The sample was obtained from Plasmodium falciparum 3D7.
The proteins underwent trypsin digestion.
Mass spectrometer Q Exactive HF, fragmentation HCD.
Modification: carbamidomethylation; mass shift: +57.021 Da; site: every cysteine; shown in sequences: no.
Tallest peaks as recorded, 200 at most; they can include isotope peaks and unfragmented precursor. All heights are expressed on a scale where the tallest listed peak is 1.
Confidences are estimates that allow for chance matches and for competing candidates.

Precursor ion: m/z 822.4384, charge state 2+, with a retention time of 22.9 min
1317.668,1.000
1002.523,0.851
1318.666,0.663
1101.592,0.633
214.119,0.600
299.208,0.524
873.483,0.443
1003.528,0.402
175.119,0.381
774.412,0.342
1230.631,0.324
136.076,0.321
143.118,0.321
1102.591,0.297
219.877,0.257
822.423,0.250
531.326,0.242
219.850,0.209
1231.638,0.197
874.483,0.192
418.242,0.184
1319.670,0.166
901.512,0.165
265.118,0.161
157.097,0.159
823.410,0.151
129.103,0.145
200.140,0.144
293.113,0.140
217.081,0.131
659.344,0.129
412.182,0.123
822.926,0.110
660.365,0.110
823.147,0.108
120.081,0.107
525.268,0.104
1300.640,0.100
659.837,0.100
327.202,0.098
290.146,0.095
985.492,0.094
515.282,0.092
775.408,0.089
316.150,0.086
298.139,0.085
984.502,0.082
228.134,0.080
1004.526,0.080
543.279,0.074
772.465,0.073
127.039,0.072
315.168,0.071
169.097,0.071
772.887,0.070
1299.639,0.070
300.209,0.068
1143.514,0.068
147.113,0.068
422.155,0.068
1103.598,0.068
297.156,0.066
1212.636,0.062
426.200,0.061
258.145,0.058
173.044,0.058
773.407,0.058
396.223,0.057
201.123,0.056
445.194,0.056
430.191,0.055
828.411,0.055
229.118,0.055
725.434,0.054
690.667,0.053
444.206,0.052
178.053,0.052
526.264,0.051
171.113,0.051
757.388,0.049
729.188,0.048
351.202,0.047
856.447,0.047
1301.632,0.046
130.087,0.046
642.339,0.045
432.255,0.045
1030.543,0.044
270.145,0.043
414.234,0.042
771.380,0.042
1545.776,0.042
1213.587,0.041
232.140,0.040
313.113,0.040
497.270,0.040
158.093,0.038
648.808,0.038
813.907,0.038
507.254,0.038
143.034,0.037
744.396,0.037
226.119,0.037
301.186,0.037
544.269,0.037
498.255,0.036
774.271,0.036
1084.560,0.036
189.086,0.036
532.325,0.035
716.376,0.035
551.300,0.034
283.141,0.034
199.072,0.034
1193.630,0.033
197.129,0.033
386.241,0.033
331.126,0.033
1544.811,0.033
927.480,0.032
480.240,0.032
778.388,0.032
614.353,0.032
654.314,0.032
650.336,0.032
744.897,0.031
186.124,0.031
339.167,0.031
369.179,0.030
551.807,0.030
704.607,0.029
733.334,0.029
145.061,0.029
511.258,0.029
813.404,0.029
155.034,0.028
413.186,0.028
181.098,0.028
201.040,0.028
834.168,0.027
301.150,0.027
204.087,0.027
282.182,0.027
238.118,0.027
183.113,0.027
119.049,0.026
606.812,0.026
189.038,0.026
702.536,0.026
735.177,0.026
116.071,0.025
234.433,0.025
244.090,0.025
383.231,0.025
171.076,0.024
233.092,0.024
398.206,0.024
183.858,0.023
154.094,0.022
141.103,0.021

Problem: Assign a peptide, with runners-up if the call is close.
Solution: VGGISEVEVNEIKDR, probability 0.99

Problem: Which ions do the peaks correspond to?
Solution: a2 129.103, int. GI-CO 143.118, b2 157.097, y1-NH3 158.093, int. GI 171.113, y1 175.119, int. IS-H2O 183.113, a3 186.124, int. SE-CO 189.086, int. SE-H2O 199.072, int. IS 201.123, b3 214.119, int. SE 217.081, int. GGI 228.134, int. EV 229.118, int. GIS 258.145, y2 290.146, int. SEV-H2O 298.139, a4 299.208, a4 M+1 300.209, int. GGIS 315.168, int. SEV 316.150, b4 327.202, a5 386.241, b5-H2O 396.223, b5 414.234, y3 418.242, int. SEVE 445.194, a6 515.282, b6-H2O 525.268, y4 531.326, y4 M+1 532.325, b6 543.279, y9^2 551.300, y10-H2O^2 606.812, a7 614.353, b7 642.339, y11-H2O^2 650.336, y11^2 659.344, y5 660.365, y13^2 744.396, y13^2 M+1 744.897, y6-NH3 757.388, b8 771.380, y6 774.412, y7-NH3 856.447, y7 873.483, y7 M+1 874.483, b10 984.502, y8-NH3 985.492, y8 1002.523, y8 M+1 1003.528, y8 M+2 1004.526, y9-NH3 1084.560, y9 1101.592, y9 M+1 1102.591, y9 M+2 1103.598, y10-H2O 1212.636, y10 1230.631, y10 M+1 1231.638, y11-NH3 1300.640, y11-NH3 M+1 1301.632, y11 1317.668, y11 M+1 1318.666, y11 M+2 1319.670, y14 1544.811

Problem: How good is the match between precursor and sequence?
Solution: The mass error is +5.9 ppm, as the calculated m/z is 822.4336.

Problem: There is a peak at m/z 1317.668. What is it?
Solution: The annotation at m/z 1317.668 is y11, which stands for the last 11 residues (SEVEVNEIKDR), charge 1+.

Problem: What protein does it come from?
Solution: Heat shock protein 60 (PF3D7_1015600, Q8IJN9), residues 411 to 425.